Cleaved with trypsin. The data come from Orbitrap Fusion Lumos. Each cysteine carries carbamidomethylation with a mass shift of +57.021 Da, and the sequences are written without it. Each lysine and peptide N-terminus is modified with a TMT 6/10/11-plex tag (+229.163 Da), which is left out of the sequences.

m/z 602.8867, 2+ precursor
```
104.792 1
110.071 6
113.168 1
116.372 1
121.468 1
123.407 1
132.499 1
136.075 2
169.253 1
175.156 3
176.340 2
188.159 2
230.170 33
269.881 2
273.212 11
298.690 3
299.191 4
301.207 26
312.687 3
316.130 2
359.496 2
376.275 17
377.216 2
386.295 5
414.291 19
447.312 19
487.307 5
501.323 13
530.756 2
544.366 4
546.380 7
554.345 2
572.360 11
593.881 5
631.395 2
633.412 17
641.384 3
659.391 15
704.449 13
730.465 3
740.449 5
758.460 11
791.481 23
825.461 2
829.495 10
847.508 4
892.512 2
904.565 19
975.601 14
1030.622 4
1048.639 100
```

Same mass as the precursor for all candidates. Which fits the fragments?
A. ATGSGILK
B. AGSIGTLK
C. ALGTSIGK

Result: C, ALGTSIGK.

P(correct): 95%
Ions assigned:
230.17: tag ion
301.21: b1
791.48: y6
904.57: y7
414.29: b2
376.28: y1
633.41: y4
659.39: b5
273.21: a1
572.36: b4
829.50: b7
546.38: y3
386.30: a2
593.88: precursor-H2O²⁺
544.37: a4
641.38: b5-H2O
554.35: b4-H2O
631.40: a5